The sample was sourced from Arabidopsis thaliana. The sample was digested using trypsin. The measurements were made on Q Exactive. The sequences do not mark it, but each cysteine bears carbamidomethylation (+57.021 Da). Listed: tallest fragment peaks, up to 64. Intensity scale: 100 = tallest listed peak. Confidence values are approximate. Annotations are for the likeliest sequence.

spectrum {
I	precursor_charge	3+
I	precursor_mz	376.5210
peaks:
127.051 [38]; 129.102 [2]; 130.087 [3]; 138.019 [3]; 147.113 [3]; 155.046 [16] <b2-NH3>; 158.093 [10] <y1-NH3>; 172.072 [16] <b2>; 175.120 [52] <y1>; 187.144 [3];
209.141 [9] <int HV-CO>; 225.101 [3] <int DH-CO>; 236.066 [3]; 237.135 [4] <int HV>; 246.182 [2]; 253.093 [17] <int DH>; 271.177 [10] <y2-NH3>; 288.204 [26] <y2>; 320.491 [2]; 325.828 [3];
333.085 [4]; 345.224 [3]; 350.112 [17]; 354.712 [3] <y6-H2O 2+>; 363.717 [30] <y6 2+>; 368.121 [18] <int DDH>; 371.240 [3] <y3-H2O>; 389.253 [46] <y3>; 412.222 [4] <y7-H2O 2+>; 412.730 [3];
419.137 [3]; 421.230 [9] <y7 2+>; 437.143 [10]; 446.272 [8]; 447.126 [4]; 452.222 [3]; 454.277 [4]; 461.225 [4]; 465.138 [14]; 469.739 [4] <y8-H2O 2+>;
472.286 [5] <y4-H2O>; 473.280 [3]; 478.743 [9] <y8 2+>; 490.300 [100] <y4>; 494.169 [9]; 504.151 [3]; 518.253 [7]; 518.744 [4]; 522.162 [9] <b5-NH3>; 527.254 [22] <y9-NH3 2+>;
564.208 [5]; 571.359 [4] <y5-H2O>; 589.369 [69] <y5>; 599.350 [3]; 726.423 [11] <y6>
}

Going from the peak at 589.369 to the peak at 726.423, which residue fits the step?
The difference is 137.054, which corresponds to histidine (H), residue mass 137.059.

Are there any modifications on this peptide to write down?
No modifications to list.

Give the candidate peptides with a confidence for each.
1. GNDDHVTTIR	high, 99%